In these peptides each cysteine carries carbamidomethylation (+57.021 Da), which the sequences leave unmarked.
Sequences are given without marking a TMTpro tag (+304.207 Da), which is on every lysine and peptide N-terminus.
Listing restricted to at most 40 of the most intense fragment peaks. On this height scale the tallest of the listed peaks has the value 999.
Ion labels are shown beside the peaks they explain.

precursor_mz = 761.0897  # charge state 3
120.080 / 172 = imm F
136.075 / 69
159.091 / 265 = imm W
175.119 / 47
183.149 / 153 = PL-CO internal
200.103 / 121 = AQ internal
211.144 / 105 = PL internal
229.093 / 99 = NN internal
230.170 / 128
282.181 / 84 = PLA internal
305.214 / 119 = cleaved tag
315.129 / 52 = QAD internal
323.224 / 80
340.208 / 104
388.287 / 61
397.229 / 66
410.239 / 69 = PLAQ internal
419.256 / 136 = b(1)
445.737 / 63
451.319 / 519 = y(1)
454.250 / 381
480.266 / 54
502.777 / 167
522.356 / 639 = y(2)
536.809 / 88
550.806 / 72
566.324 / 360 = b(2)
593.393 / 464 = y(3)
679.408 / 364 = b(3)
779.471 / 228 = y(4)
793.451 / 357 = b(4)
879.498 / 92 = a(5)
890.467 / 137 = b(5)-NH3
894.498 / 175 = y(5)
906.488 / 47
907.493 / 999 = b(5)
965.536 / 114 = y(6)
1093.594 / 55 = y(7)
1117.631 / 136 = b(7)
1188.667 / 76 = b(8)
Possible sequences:
1) NFINNPLAQADWAAK, probability 99%
Modified residues: only the fixed ones | Formula: C92[13C]14H163N23[15N]4O28 | Mass error: -1.7 ppm | Share of listed intensity explained: 81% | Backbone bonds with an ion: 13 of 14 | Species: Homo sapiens | Order not shown by the fragments: P6-L7

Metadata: Sample organism: Homo sapiens. The enzyme used for digestion was trypsin. Spectra were acquired by HCD fragmentation; the instrument was Orbitrap Exploris 480.